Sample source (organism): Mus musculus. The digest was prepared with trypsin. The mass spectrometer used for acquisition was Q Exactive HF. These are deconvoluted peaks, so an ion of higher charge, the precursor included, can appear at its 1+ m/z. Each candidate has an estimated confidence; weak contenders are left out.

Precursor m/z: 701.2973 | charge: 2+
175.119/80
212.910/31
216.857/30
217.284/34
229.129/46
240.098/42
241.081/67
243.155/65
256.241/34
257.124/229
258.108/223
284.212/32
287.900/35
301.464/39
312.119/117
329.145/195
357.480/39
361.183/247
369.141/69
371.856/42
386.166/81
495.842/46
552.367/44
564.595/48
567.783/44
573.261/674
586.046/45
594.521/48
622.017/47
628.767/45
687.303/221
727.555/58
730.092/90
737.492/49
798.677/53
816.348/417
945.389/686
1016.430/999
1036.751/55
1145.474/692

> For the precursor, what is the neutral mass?
The value is 1400.580 Da, the product of (m/z − 1.00728) and 2.

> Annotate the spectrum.
175.119 (y1 +R), 361.183 (y3 +AD), 573.261 (y5 +PD), 687.303 (y6 +N), 816.348 (y7 +E), 945.389 (y8 +E), 1016.430 (y9 +A), 1145.474 (y10 +E), 257.124 (b3 +GAQ), 386.166 (b4 +E), 240.098 (b3-NH3), 369.141 (b4-NH3), 229.129 (a3), 258.108 (int QE), 329.145 (int AQE)

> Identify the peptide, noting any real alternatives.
{"GAQEAEENPDADR": "99%"}

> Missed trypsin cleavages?
Count: 0.

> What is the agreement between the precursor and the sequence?
The m/z should be 701.2975 in theory, so the error is -0.3 ppm.

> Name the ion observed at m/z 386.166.
m/z 386.166 is identified as b4, representing the first 4 residues (GAQE), charge 1+.

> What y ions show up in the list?
y1, y3, y5, y6, y7, y8, y9 and y10.